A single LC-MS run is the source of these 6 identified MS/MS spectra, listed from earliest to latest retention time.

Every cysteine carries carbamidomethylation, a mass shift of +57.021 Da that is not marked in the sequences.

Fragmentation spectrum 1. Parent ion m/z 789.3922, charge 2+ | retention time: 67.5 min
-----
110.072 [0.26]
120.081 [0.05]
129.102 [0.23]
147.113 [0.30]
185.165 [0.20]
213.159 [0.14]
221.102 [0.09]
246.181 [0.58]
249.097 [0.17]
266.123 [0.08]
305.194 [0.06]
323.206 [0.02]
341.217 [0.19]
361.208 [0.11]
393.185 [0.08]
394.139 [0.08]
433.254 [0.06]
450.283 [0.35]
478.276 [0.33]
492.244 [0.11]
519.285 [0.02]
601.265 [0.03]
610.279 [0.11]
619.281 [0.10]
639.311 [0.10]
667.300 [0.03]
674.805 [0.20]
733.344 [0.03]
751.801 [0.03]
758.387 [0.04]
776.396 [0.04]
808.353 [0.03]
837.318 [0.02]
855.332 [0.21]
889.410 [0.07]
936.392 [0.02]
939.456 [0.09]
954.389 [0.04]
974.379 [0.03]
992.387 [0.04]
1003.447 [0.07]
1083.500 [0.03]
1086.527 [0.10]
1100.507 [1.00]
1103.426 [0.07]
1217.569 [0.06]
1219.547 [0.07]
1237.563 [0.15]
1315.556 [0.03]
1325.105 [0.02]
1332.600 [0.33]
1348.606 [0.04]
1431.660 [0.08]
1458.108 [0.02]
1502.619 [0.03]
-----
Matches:
1. LVQHPNSYFMDVK, 0.99
Modified residues: none
Bond coverage: 11 of 12
Peak assignments: immonium H = 110.072; immonium F = 120.081; y1-H2O = 129.102; y1 = 147.113; a2 = 185.165; b2 = 213.159; y2 = 246.181; int QH = 266.123; b3-H2O = 323.206; b3 = 341.217; y3 = 361.208; y6-NH3++ = 393.185; int FMD = 394.139; a4 = 450.283; b4 = 478.276; y4 = 492.244; y10-H2O++ = 610.279; y10++ = 619.281; y5 = 639.311; y11-NH3++ = 674.805; b7-H2O = 758.387; b7 = 776.396; y7 = 889.410; b8 = 939.456; y8 = 1003.447; y9-NH3 = 1083.500; b9 = 1086.527; y9 = 1100.507; b10 = 1217.569; y10-H2O = 1219.547; y10 = 1237.563; b11-NH3 = 1315.556; b11 = 1332.600; y11-NH3 = 1348.606; b12 = 1431.660

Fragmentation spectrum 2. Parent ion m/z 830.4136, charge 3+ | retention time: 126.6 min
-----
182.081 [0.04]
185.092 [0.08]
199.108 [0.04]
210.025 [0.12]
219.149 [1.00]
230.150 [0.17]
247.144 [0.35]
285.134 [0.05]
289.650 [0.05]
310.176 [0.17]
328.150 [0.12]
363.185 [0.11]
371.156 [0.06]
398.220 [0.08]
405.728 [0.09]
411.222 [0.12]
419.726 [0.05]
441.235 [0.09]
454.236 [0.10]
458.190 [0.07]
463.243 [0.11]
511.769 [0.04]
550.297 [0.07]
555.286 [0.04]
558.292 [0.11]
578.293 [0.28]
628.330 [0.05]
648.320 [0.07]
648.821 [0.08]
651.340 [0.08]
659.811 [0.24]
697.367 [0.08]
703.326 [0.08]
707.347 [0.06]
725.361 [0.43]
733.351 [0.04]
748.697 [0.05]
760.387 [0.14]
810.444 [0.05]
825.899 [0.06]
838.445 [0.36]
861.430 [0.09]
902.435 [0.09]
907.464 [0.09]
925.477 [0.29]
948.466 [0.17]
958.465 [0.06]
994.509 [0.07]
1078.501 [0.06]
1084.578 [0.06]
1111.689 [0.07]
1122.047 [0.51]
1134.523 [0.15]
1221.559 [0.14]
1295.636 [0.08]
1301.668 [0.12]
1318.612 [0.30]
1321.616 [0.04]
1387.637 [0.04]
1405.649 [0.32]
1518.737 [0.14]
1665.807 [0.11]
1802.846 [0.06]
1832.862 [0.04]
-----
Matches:
1. VFPTEIHFISPSGESTTTFTKY, 0.99
Modified residues: none
Bond coverage: 16 of 21
Peak assignments: y1 = 182.081; int SP = 185.092; int PT = 199.108; a2 = 219.149; int TK = 230.150; b2 = 247.144; int HF = 285.134; y2 = 310.176; int PTE = 328.150; int PSGE = 371.156; int IHF = 398.220; y3 = 411.222; int PTEI = 441.235; int PSGES = 458.190; y4 = 558.292; int PTEIH = 578.293; y12++ = 659.811; y13++ = 703.326; int PTEIHF = 725.361; y6 = 760.387; y7 = 861.430; y8 = 948.466; y17++ = 958.465; b9 = 1084.578; y20++ = 1122.047; y10 = 1134.523; y11 = 1221.559; y12 = 1318.612; y13-H2O = 1387.637; y13 = 1405.649; y14 = 1518.737; y15 = 1665.807; y16 = 1802.846

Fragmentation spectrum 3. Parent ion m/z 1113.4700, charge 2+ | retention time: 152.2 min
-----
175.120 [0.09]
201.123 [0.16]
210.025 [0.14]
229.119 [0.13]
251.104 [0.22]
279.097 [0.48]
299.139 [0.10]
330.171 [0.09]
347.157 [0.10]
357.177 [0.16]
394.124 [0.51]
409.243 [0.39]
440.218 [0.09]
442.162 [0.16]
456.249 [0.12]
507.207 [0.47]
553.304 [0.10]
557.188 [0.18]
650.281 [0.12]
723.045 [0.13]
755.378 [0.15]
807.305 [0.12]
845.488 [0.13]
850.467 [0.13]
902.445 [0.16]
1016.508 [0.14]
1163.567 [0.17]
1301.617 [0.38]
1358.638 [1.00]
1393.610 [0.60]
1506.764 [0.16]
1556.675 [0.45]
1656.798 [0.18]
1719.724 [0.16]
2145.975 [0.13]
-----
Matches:
1. IDYDYYDDFNFCSVYVK, 0.99
Modified residues: only the fixed ones
Bond coverage: 8 of 16
Peak assignments: a2 = 201.123; b2 = 229.119; int DYD = 394.124; y3 = 409.243; int YDY = 442.162; b4 = 507.207; int DYDY = 557.188; y6 = 755.378; y7 = 902.445; y9 = 1163.567; y11 = 1393.610; y12 = 1556.675; y13 = 1719.724

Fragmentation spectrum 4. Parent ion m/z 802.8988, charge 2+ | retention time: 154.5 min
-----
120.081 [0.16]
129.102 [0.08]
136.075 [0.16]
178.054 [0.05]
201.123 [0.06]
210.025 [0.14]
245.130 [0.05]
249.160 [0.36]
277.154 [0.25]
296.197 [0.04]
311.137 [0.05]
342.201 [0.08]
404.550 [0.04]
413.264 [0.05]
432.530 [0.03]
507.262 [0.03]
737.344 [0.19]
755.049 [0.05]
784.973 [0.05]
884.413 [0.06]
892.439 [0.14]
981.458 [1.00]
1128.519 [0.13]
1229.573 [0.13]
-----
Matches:
1. YLVTFPFPYMNGR, 0.99
Modified residues: none
Bond coverage: 6 of 12
Peak assignments: immonium F = 120.081; immonium Y = 136.075; int VT = 201.123; a2 = 249.160; b2 = 277.154; y6 = 737.344; y7 = 884.413; y8 = 981.458; y9 = 1128.519; y10 = 1229.573

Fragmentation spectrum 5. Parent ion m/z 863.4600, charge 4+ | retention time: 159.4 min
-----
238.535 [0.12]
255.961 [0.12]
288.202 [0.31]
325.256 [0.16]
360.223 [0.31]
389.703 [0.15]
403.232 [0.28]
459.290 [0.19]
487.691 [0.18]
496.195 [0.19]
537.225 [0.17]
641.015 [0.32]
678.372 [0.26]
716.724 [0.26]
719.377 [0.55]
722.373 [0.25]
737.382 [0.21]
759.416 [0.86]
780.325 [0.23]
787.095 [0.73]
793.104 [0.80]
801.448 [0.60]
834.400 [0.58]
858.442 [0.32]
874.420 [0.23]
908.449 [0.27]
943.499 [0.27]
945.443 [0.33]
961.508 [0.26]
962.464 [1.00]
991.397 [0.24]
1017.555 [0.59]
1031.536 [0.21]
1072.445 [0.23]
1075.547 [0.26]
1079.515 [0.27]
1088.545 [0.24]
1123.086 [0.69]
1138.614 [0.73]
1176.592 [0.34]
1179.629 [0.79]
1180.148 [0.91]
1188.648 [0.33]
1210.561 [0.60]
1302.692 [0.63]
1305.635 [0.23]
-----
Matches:
1. KPTLVFDPTGVTHQRLEILETLQDEMVAAAK, 0.90
Modified residues: none
Bond coverage: 10 of 30
Peak assignments: y4 = 360.223; y5 = 459.290; b18+++ = 678.372; y7 = 719.377; b7 = 801.448; y8 = 834.400; y9-NH3 = 945.443; y9 = 962.464; y10 = 1075.547; b11-NH3 = 1138.614; y11 = 1176.592; b21-H2O++ = 1179.629; b21-NH3++ = 1180.148; b21++ = 1188.648; y12 = 1305.635

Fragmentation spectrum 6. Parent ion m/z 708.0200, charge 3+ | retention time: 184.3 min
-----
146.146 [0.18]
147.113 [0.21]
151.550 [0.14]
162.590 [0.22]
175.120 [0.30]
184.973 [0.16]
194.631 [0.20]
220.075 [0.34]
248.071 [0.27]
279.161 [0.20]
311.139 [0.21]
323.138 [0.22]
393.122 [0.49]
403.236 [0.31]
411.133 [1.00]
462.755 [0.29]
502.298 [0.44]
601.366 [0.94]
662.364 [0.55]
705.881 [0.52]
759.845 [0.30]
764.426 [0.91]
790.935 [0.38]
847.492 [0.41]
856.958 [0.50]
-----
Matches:
1. CSYMGISPEHLIEMILTK, 0.90
Modified residues: only the fixed ones
Bond coverage: 7 of 17
Peak assignments: y1 = 147.113; a2 = 220.075; b2 = 248.071; b3-H2O = 393.122; b3 = 411.133; y11++ = 662.364; y12++ = 705.881; y14++ = 790.935; y7 = 847.492

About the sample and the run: The material is from Caenorhabditis elegans. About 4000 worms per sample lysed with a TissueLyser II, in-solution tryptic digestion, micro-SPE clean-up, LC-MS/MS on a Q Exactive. Sample conditions: material: whole worms; extract: tryptic digest of worm lysate. enzyme=trypsin. Analysis was carried out on Q Exactive.